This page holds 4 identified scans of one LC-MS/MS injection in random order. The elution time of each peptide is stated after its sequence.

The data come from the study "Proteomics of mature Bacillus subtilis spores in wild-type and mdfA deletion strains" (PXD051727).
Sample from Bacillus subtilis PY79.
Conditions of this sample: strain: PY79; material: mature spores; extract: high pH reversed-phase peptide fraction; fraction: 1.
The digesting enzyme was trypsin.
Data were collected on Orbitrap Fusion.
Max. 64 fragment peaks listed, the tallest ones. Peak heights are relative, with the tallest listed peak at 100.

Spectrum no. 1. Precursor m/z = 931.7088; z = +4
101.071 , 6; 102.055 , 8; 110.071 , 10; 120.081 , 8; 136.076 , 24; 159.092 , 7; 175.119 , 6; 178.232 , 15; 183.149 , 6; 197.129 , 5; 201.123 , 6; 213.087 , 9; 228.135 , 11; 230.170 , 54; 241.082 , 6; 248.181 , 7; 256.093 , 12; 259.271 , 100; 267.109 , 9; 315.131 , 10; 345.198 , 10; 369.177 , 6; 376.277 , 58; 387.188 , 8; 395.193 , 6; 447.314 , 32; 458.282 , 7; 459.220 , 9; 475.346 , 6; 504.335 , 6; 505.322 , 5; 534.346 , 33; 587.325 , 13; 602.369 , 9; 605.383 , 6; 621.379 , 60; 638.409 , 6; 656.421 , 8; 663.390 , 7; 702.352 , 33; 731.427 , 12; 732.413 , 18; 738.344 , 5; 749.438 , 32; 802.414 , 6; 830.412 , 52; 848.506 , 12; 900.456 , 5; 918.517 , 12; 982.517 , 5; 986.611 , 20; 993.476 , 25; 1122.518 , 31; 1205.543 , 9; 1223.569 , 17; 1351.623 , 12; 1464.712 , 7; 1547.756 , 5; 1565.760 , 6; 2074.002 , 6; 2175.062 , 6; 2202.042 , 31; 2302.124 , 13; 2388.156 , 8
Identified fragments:
m/z 621.379: y4
m/z 376.277: y1
m/z 230.170: cleaved tag
m/z 830.412: b5
m/z 702.352: b4
m/z 534.346: y3
m/z 749.438: y5
m/z 447.314: y2
m/z 1122.518: b7
m/z 2202.042: b16
m/z 993.476: b6
m/z 136.076: imm(Y)
m/z 732.413: y5-NH3
m/z 1223.569: b8
m/z 587.325: b3
m/z 731.427: y5-H2O
m/z 848.506: y6
m/z 1351.623: b9
m/z 228.135: internal VQ
m/z 345.198: b1
m/z 315.131: internal GQE
m/z 110.071: imm(H)
m/z 267.109: internal EH
m/z 2388.156: b18
m/z 102.055: imm(E)
m/z 1464.712: b10
m/z 458.282: b2
m/z 802.414: a5
m/z 1565.760: b11
m/z 101.071: imm(Q)
m/z 1547.756: b11-H2O
Candidates:
1) (tmt)-DIEN(deam)QYETQITQIEHEVSSSGQEVQSSAK(tmt) - 99%
RT (min): 86.0

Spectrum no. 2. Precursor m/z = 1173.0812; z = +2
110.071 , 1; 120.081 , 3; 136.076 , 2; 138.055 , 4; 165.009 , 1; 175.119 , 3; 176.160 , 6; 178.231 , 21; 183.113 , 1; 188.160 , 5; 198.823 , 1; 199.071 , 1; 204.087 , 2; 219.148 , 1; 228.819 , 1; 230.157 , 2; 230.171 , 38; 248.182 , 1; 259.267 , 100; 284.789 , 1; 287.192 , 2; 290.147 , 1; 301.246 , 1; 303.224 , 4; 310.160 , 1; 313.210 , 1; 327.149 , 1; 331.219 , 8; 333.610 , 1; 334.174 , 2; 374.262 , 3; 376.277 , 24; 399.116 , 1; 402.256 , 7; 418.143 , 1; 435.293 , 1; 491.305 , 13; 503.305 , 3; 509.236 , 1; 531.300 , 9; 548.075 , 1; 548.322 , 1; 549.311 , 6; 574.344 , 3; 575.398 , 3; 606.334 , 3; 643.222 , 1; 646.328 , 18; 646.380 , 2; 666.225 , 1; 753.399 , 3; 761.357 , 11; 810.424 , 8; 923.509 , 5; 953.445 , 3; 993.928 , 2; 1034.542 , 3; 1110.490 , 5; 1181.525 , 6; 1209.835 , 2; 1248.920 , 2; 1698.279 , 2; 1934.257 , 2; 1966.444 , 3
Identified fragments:
m/z 230.171: cleaved tag
m/z 376.277: y1
m/z 646.328: b4
m/z 491.305: y2
m/z 761.357: b5
m/z 531.300: b3
m/z 331.219: b1
m/z 810.424: y5
m/z 402.256: b2
m/z 1181.525: b9
m/z 1110.490: b8
m/z 923.509: y6
m/z 303.224: a1
m/z 606.334: y3
m/z 1034.542: y7-NH3
m/z 753.399: y4
m/z 503.305: a3
m/z 120.081: imm(F)
m/z 374.262: a2
m/z 136.076: imm(Y)
Candidates:
1) (tmt)-TAEN(deam)DGYEAIQLGFDDK(tmt) - 99%
RT (min): 73.5

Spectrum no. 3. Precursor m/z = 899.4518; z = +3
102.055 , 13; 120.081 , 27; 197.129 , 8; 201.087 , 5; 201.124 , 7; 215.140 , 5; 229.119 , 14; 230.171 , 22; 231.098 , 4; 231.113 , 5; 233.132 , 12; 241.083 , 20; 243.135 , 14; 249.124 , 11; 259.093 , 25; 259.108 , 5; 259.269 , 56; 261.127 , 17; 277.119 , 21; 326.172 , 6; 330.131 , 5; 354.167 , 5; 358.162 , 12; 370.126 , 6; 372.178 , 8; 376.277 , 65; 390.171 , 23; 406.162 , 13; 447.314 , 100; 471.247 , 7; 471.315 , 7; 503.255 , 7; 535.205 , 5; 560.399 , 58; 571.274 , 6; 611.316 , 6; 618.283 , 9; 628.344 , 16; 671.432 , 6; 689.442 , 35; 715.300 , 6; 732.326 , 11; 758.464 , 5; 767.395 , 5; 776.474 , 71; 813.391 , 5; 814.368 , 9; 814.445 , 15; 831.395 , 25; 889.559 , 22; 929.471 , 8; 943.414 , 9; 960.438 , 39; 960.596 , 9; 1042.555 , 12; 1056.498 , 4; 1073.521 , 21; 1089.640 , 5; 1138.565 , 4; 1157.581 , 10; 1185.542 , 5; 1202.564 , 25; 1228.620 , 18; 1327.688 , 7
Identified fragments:
m/z 447.314: y2
m/z 776.474: y5
m/z 376.277: y1
m/z 560.399: y3
m/z 960.438: b8
m/z 689.442: y4
m/z 120.081: imm(F)
m/z 259.093: internal EE
m/z 831.395: b7
m/z 1202.564: b10
m/z 390.171: b3
m/z 889.559: y6
m/z 230.171: cleaved tag
m/z 277.119: internal EF
m/z 1073.521: b9
m/z 241.083: internal EE-H2O
m/z 261.127: b2
m/z 229.119: internal LD
m/z 243.135: internal LE
m/z 406.162: internal EFE
m/z 102.055: imm(E)
m/z 358.162: internal ELD
m/z 233.132: a2
m/z 732.326: b6
m/z 249.124: internal EF-CO
m/z 943.414: b8-NH3
m/z 960.596: y7
m/z 814.368: b7-NH3
m/z 618.283: b5
m/z 197.129: b2-CH4SO
m/z 372.178: internal ELE
m/z 201.124: internal LS
m/z 503.255: b4
m/z 471.247: internal LELD
m/z 326.172: b3-CH4SO
m/z 715.300: b6-NH3
m/z 671.432: y4-H2O
m/z 215.140: internal LE-CO
m/z 201.087: internal EA
m/z 1185.542: b10-NH3
m/z 535.205: internal EFEE
m/z 758.464: y5-H2O
m/z 354.167: internal ELE-H2O
m/z 813.391: b7-H2O
m/z 1089.640: y8
m/z 330.131: internal EEA
m/z 767.395: b7-CH4SO
m/z 259.108: internal EF-H2O
m/z 1138.565: b10-CH4SO
m/z 1056.498: b9-NH3
m/z 231.098: internal EE-CO
Candidates:
1) M(ox)LELDNVELEFEEEALSEIAK(tmt) - 99%
RT (min): 112.3

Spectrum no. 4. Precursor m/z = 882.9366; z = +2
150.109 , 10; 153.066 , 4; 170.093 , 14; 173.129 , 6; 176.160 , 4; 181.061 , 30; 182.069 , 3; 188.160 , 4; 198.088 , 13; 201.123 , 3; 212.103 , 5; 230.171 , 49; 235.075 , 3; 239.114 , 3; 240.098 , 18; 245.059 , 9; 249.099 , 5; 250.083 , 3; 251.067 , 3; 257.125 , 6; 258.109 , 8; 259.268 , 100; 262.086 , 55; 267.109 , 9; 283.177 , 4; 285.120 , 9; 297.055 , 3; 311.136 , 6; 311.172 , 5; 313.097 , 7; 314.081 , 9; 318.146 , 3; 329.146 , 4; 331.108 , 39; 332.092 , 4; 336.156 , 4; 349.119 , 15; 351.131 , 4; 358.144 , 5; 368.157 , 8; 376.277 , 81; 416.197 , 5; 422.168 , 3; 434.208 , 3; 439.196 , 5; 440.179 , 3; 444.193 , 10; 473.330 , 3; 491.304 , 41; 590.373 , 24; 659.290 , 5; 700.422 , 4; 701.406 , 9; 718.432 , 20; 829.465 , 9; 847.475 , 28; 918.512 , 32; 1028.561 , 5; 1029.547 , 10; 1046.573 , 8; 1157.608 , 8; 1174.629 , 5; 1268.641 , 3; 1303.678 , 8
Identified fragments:
m/z 376.277: y1
m/z 262.086: b2
m/z 230.171: cleaved tag
m/z 491.304: y2
m/z 331.108: b3-H2O
m/z 918.512: y6
m/z 847.475: y5
m/z 590.373: y3
m/z 718.432: y4
m/z 240.098: internal EQ-H2O
m/z 349.119: b3
m/z 198.088: b2-CH4SO
m/z 444.193: b4-H2O
m/z 1029.547: y7-NH3
m/z 245.059: b2-NH3
m/z 285.120: b3-CH4SO
m/z 701.406: y4-NH3
m/z 829.465: y5-H2O
m/z 1157.608: y8-NH3
m/z 1046.573: y7
m/z 258.109: internal EQ
m/z 1303.678: y9
m/z 173.129: internal SI-CO
m/z 311.136: internal QAE-H2O
m/z 257.125: internal QQ
m/z 1028.561: y7-H2O
m/z 1174.629: y8
m/z 700.422: y4-H2O
m/z 332.092: b3-NH3
m/z 329.146: internal QAE
m/z 235.075: internal M(ox)S
m/z 201.123: internal SI
Candidates:
1) NM(ox)SIEQQAEQVDK(tmt) - 99%
RT (min): 34.1